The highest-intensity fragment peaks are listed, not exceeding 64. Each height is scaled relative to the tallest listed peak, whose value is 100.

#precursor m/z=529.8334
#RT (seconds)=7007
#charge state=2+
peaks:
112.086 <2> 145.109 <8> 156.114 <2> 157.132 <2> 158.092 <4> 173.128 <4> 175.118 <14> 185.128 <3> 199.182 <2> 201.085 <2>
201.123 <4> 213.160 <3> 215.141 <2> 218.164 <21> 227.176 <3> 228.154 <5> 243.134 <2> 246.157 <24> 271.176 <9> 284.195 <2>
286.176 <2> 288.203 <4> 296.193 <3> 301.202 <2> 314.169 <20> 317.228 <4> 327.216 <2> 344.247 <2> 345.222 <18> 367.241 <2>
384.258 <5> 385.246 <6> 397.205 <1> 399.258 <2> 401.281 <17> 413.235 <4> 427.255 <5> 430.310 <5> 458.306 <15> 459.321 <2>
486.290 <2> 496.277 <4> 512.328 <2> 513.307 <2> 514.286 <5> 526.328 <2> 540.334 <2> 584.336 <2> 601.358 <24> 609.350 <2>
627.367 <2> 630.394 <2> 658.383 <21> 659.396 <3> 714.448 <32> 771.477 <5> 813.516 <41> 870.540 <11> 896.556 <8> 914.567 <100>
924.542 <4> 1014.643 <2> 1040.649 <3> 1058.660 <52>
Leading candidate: (itraq4)-TVLAELLR
Confidence: 99%
Close rivals: none close
Bond coverage: 6 of 7
Protein: Large ribosomal subunit protein uL4 (rplD, B5ELY0)
Residues: 111-118
Precursor neutral mass: 1057.652 Da
Order taken from the database: A4-E5
Matched peaks:
prec 1058.660
y7 813.516
y6 714.448
b1 246.157
y5 601.358
a1 218.164
b5 658.383
int. LAE 314.169
b2 345.222
y3 401.281
b3 458.306
y1 175.118
y2-NH3 271.176
cleaved tag 145.109
a3 430.310
y3-NH3 384.258
int. LAEL 427.255
b6 771.477
a2 317.228
int. VLAE 413.235
y1-NH3 158.092
y2 288.203
int. LA 185.128
int. LL 227.176
int. VL 213.160
int. EL 243.134
a5 630.394
int. VLA 284.195
int. AE 201.085
y4-NH3 513.307
b2-H2O 327.216
y5-NH3 584.336
immonium R-NH3 112.086
int. LA-CO 157.132

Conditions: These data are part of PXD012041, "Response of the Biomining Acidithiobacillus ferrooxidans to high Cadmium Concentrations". Sample source (organism): Acidithiobacillus ferrooxidans ATCC 53993. Sample conditions: strain: ATCC 53993; material: cells; itraq mix: control (114), adapted to 100 mM CdSO4 (115), 60 min shock in 75 mM CdSO4 (116). The proteins were cleaved with trypsin. The mass spectrometer used for acquisition was TripleTOF 5600.